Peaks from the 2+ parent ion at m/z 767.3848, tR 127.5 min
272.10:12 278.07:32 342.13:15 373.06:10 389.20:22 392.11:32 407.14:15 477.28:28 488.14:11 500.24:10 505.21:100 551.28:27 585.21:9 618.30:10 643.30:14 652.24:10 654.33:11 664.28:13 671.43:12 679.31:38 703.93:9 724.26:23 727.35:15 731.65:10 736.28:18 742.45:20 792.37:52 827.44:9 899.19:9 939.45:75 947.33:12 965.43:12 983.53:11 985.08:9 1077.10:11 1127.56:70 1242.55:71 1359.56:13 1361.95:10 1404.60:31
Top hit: KYDGMFLQTFQR
Chance of being right: 99%
Modifications: none
Chemical formula: C70H104N18O19S
Precursor error: +6.8 ppm
Bond coverage: 7 of 11
Neutral mass: 1532.755 Da
Residues the ladder does not order: K1-Y2, G4-M5, T9-Q11
Assigned peaks: y7 939.45, y10 1242.55, y9 1127.56, y6 792.37, y5 679.31, y4 551.28, b6-H2O 724.26, b3-H2O 389.20, b3 407.14, b11 1359.56, b8-H2O 965.43, b8 983.53

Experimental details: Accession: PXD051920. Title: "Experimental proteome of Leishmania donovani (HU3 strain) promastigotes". Species of origin: Leishmania donovani. Recorded for this sample: strain: HU3; material: promastigote cells; time: mid-logarithmic growth phase; medium: RPMI with 10% fetal bovine serum and hemin. Proteins were digested with trypsin. Acquisition instrument: LTQ Orbitrap Velos. Fragment masses are of low resolution, good to about 0.5 m/z.